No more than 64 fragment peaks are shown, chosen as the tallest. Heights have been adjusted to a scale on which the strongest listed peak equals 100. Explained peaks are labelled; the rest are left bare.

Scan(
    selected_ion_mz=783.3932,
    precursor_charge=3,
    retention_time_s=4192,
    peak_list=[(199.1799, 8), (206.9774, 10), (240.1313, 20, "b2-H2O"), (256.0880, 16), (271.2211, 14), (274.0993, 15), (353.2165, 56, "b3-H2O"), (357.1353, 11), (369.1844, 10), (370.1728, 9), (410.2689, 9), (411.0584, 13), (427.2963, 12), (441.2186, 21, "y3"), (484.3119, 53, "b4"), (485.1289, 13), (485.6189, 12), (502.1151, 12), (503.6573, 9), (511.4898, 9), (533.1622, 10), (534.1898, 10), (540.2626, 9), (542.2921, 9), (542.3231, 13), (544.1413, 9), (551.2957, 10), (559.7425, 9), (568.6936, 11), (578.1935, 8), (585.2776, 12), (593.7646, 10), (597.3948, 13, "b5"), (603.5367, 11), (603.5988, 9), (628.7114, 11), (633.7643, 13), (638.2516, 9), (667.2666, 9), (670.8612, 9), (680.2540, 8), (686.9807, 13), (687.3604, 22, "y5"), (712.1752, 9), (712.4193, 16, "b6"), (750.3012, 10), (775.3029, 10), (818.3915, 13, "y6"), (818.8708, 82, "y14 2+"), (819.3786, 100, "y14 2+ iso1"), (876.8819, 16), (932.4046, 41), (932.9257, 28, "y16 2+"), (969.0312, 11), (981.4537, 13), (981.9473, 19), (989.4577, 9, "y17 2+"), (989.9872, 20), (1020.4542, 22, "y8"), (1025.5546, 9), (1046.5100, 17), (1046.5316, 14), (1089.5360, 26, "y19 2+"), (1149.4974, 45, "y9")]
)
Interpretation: (+57.02)-ISLLLDPGSFVESDMFVEHR
P(correct): 0.90
Runners-up: none found
Modifications: carbamidomethylation on the N-terminus
Elemental formula: C105H162N26O33S
Theoretical neutral mass: 2347.1518 Da
Error: +2.5 ppm
Share of listed intensity explained: 47%
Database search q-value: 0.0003
Species: Homo sapiens

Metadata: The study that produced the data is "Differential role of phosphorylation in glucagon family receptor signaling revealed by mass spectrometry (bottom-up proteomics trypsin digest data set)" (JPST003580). Organism of origin: Homo sapiens. The sample: strain: FreeStyle 293-F; material: cells; treatment: GIP (1-42); dose: 1 µM; time: 10 min. The proteins had been digested by trypsin.